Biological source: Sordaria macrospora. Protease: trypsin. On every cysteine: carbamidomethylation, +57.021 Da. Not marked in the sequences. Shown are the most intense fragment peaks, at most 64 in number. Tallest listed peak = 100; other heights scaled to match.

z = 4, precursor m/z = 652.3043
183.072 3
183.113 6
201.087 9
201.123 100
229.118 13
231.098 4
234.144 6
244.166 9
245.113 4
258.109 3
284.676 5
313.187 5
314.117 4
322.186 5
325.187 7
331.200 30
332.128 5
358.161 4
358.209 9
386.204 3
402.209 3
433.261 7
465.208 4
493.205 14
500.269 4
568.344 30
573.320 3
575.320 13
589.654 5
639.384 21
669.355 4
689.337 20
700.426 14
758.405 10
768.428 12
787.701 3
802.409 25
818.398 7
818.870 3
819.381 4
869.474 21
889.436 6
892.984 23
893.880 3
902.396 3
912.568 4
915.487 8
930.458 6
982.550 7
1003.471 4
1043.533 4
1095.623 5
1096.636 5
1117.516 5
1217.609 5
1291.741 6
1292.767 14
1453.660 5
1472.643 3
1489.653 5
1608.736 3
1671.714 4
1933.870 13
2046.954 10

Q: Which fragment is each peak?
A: 234.144 (y2 +SK) | 331.200 (y3 +P) | 575.320 (y5 +PF) | 818.398 (y7 +EN) | 889.436 (y8 +A) | 1003.471 (y9 +N) | 1117.516 (y10 +N) | 1453.660 (y13 +AHQ) | 1933.870 (y17) | 2046.954 (y18 +I) | 229.118 (b2 +DI) | 358.161 (b3 +E) | 1489.653 (b13) | 313.187 (y3-H2O) | 1472.643 (b13-NH3) | 201.123 (a2) | 314.117 (int EAM-H2O) | 322.186 (int HIA) | 332.128 (int EAM)

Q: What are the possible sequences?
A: DIEAMIDDHIAHQNNAENPFPSK
Probability correct: 99%
Close rivals: -
Apparently also in the isolation window: VAPEEHPVLLTEAPINPK, charge 3, m/z 652.03; its peaks: 244.166 (y2) | 358.209 (y3) | 568.344 (y5) | 639.384 (y6) | 869.474 (y8) | 982.550 (y9)